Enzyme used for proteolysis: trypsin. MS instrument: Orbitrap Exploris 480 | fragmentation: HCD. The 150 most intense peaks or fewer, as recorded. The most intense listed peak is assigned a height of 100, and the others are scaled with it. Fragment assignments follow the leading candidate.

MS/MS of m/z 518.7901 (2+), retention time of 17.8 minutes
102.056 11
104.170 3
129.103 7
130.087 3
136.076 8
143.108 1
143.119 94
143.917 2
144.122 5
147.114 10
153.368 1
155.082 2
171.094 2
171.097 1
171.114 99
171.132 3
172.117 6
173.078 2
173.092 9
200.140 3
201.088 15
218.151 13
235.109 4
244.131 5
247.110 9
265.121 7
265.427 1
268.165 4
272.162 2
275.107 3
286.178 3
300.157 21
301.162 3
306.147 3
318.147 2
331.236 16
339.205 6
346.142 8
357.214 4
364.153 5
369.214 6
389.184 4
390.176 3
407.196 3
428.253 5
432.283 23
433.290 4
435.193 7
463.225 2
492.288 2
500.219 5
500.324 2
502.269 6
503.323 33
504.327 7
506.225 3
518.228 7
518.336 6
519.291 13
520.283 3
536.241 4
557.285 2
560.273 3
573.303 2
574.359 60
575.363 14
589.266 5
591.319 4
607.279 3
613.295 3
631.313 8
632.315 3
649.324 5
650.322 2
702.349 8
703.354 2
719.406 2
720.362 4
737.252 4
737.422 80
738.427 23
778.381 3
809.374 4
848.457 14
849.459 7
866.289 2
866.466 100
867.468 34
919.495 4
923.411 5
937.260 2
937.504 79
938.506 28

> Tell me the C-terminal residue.
Residue: lysine (K).

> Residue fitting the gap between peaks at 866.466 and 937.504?
Here the gap is 71.038, a match for alanine (A) with its residue mass of 71.037.

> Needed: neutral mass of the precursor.
Applying (m/z − 1.00728) × 2 yields 1035.566 Da.

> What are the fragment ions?
147.11 → y1
218.15 → y2
331.24 → y3
432.28 → y4
503.32 → y5
574.36 → y6
737.42 → y7
369.21 → y7^2+
866.47 → y8
937.50 → y9
171.11 → b2
300.16 → b3
463.23 → b4
129.10 → y1-H2O
130.09 → y1-NH3
200.14 → y2-H2O
719.41 → y7-H2O
848.46 → y8-H2O
919.50 → y9-H2O
143.12 → a2
272.16 → a3
155.08 → int(AT-H2O)
173.09 → int(AT)
201.09 → int(AE)
235.11 → int(YA)
244.13 → int(AAT)
268.17 → int(ATL-H2O)
286.18 → int(ATL)
306.15 → int(YAA)
346.14 → int(AEY-H2O)
357.21 → int(AATL)
364.15 → int(AEY)
407.20 → int(YAAT)
435.19 → int(AEYA)
102.06 → immonium E
136.08 → immonium Y
144.12 → a2 iso1
172.12 → b2 iso1
301.16 → b3 iso1
433.29 → y4 iso1
504.33 → y5 iso1
575.36 → y6 iso1
738.43 → y7 iso1
849.46 → y8-H2O iso1
867.47 → y8 iso1
938.51 → y9 iso1

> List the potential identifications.
#1 VAEYAATLAK (confidence 99%)

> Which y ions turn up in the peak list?
y1, y2, y3, y4, y5, y6, y7, y8 and y9.

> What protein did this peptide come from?
Universal stress protein (C3Y92_03015, A0A4P6HIB7, Solidesulfovibrio carbinolicus), residues 20 to 29.